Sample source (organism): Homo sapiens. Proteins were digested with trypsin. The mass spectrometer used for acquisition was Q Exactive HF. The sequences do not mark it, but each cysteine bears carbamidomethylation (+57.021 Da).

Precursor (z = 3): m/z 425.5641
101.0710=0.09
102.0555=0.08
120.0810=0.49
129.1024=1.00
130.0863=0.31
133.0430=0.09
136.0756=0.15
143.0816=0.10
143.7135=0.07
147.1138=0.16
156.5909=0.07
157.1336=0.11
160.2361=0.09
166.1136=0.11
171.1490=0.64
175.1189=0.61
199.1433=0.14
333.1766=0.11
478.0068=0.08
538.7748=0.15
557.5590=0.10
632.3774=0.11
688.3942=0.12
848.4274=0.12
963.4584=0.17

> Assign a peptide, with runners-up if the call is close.
VVIDCKQVGEK
Assignment confidence: 99%

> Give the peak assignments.
* 147.1138 = y1
* 333.1766 = y3
* 688.3942 = y6
* 848.4274 = y7
* 963.4584 = y8
* 538.7748 = y9(2+)
* 199.1433 = b2
* 129.1024 = y1-18
* 130.0863 = y1-17
* 171.1490 = a2
* 101.0710 = immonium Q
* 102.0555 = immonium E
* 133.0430 = immonium C(cam)

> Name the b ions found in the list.
b2.

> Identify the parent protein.
Collagen alpha-1(XIV) chain (COL14A1, Q05707), residues 1371 to 1381.

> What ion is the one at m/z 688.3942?
At m/z 688.3942: y6, corresponding to the last 6 residues (KQVGEK), charge 1+.